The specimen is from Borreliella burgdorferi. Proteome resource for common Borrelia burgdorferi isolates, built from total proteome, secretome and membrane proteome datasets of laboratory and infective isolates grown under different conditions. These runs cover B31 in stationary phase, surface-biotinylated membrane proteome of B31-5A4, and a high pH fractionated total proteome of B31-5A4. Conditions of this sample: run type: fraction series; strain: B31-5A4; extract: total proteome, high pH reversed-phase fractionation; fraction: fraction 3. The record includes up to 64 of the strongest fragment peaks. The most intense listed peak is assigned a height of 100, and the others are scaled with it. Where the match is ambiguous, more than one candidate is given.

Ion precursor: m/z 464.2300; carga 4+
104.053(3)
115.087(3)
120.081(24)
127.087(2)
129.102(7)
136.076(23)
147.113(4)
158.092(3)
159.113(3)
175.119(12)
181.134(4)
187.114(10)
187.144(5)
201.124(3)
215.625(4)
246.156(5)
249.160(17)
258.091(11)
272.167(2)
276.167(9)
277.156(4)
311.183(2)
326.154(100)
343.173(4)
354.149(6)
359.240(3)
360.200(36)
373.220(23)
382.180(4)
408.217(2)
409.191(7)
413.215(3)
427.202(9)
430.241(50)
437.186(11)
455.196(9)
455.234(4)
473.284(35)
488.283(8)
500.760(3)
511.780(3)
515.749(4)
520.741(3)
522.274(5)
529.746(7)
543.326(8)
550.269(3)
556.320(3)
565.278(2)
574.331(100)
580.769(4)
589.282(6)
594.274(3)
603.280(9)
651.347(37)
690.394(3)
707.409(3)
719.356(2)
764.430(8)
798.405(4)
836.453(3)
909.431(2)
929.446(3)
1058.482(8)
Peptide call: no reliable match